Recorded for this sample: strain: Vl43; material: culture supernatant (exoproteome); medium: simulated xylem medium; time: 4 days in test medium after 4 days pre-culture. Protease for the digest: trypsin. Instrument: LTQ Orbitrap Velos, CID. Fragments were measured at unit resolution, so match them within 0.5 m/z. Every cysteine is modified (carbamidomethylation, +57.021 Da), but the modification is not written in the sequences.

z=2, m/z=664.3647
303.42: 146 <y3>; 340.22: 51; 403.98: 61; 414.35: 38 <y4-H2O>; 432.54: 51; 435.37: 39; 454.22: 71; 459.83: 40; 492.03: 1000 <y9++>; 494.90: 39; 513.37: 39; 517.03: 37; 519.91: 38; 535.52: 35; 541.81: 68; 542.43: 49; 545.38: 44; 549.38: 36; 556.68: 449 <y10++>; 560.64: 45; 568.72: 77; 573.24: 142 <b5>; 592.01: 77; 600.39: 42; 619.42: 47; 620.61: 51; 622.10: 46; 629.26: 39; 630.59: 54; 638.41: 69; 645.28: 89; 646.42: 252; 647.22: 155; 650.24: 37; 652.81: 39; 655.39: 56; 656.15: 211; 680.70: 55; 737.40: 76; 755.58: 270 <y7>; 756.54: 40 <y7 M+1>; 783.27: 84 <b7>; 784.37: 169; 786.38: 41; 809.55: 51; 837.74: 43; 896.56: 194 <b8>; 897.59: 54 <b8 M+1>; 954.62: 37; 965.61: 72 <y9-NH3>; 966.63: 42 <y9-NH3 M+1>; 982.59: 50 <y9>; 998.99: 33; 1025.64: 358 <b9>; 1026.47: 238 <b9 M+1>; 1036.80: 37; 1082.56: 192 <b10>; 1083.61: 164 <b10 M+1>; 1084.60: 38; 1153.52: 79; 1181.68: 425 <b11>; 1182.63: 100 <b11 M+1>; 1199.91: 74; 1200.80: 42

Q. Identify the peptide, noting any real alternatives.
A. SEEARPIIEGVK (confidence 0.99)